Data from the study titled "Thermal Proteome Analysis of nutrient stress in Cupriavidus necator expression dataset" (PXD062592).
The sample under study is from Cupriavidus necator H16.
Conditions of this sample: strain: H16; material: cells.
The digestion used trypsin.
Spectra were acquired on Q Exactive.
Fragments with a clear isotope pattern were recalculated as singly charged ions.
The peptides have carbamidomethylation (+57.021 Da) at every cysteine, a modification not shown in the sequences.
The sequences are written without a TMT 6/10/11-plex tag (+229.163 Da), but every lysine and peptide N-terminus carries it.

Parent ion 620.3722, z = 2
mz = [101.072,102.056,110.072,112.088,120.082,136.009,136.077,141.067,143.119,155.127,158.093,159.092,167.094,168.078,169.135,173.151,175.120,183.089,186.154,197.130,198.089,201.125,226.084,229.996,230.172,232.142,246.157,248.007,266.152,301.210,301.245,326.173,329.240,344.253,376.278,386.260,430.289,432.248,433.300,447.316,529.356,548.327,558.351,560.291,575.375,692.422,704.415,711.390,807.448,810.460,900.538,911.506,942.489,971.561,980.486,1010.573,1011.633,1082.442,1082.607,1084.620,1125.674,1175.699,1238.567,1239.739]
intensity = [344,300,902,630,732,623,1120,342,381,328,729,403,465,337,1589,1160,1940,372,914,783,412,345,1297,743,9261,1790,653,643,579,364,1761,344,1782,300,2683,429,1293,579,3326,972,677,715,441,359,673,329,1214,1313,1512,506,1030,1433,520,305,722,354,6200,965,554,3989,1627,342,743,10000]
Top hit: VTVYDGK, probability 99%
Modifications: only the fixed ones
Monoisotopic mass: 1238.7276 Da
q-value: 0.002
Source protein: Elongation factor G (H16_B1911, Q0JZY1)
Position in protein: 550-556
Taxon: Cupriavidus necator
Measured neutral mass: 1238.730 Da
Matched peaks: imm Y = 136.077, whole tag = 230.172, a1 = 301.245, b1 = 329.240, y1 = 376.278, b2 = 430.289, y2 = 433.300, b3 = 529.356, y3 = 548.327, b4 = 692.422, y4 = 711.390, b5 = 807.448, y5 = 810.460, y6 = 911.506, precursor = 1239.739